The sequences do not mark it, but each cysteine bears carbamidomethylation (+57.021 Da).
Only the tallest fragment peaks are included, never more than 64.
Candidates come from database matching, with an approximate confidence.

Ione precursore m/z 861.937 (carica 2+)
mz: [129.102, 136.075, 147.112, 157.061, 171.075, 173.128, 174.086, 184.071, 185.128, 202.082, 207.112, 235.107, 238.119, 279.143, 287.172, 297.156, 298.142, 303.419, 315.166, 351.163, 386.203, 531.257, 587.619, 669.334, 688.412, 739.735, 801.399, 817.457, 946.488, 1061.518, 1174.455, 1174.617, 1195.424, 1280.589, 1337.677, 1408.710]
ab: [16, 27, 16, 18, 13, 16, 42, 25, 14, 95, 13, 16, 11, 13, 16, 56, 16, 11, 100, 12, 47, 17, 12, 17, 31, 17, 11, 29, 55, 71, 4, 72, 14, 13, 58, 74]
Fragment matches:
147.112	y1
688.412	y6
817.457	y7
946.488	y8
1061.518	y9
531.257	y9++
1174.617	y10
1337.677	y11
669.334	y11++
1408.710	y12
202.082	b2
315.166	b3
386.203	b4
129.102	y1-H2O
184.071	b2-H2O
297.156	b3-H2O
298.142	b3-NH3
174.086	a2
287.172	a3
185.128	IA internal
207.112	AY-CO internal
235.107	AY internal
136.075	Y immonium
Best candidate: NSIAYLDEETGRLNK (confident)
Monoisotopic mass: 1721.8584 Da
Matched intensity: 85%
Backbone bonds with an ion: 9 of 14
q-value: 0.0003
Residues the ladder does not order: N1-S2, T10-N14

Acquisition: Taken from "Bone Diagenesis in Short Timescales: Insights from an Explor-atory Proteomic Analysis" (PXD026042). Source organism: Rattus rattus. Exploratory bottom-up proteomics of rat limb bones to see how post-mortem conditions affect bone protein decay over short forensic timescales. Whole carcasses and excised fleshed limbs were exposed on a plastic surface, and defleshed bones were buried in soil. Samples were retrieved at intervals over 28 weeks, with 0-week controls. Conditions of this sample: material: limb bone; extract: acid-insoluble guanidine hydrochloride extract. Enzyme: trypsin. Instrument of acquisition: Q Exactive HF.